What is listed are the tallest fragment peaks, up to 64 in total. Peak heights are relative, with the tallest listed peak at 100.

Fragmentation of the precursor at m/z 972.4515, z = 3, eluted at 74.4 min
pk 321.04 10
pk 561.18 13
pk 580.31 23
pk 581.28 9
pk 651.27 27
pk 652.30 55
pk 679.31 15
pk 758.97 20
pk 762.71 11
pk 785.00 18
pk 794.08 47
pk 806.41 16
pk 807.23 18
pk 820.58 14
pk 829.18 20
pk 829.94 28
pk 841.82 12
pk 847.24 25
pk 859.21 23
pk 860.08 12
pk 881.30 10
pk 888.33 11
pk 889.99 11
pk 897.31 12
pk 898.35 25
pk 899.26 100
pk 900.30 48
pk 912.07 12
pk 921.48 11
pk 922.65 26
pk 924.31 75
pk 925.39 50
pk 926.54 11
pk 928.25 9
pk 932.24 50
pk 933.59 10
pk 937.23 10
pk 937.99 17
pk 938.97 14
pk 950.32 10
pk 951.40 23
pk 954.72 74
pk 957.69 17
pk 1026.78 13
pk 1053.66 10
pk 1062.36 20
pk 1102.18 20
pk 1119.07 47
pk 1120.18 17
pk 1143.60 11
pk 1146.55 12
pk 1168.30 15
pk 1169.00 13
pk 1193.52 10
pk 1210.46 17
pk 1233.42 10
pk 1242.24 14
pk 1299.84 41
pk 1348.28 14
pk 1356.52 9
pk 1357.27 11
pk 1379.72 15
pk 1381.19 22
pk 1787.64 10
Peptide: (tmtpro)-AGDEAVFAQYDSFHVDSAAEYYR (90%)
Modified residues: a TMTpro tag on the N-terminus; Elemental formula: C125[13C]7H184N30[15N]2O43; Theoretical neutral mass: 2914.3371 Da; Explained intensity: 8%; Cleavages seen: 6 of 22; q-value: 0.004; Protein: Tenascin-X (TNXB, P22105); Measured neutral mass: 2914.333 Da
Peak identities: y7 (859.21), y10 (1210.46), y11++ (679.31), y21++ (1242.24), b10 (1356.52), b19++ (1143.60), b9 or y10-NH3 (1193.52), y7 M+1 (860.08)

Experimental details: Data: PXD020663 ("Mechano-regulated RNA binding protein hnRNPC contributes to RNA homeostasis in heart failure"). The sample material stems from Homo sapiens. The digesting enzyme was trypsin. Instrument: Orbitrap Fusion Lumos; fragmentation: CID. MS2 resolution: low (0.5 m/z tolerance).